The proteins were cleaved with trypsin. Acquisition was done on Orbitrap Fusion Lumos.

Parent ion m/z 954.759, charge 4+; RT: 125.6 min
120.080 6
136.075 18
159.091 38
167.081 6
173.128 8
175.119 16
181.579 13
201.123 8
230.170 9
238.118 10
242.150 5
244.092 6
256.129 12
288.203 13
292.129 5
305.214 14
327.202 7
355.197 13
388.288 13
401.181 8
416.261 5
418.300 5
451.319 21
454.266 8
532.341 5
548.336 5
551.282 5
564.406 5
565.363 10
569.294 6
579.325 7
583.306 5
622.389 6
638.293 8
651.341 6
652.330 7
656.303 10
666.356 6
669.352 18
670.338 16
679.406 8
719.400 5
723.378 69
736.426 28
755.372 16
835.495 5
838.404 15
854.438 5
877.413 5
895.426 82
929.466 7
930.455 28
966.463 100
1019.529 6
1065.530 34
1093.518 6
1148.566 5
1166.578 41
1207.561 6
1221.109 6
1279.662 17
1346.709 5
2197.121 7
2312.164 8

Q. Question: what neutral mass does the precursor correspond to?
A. Mass (neutral) 3815.007 Da, computed as (m/z − 1.00728) × 4.

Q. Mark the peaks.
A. 136.075: Imm-Y | 305.214: whole tag | 451.319: y_1 | 548.336: y_2-NH3 | 565.363: y_2 | 583.306: b_2 | 652.330: b_3-H2O | 670.338: b_3 | 679.406: y_3 | 719.400: y_4-NH3 | 736.426: y_4 | 835.495: y_5 | 930.455: b_5 | 1093.518: b_6 | 1207.561: b_7 | 2197.121: b_13 | 2312.164: b_14

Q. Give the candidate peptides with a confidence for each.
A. (+304.21)-N(+0.98)YSPYYNTIDDLK(+304.21)DQIVDLTVGNNK(+304.21)
ID confidence: secure, 98%

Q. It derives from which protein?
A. Keratin, type I cytoskeletal 9 (KRT9, P35527, Homo sapiens), residues 200 to 224.

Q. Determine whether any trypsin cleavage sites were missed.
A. The peptide has 1, after K13.

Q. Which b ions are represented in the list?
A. b2, b3, b5, b6, b7, b13 and b14.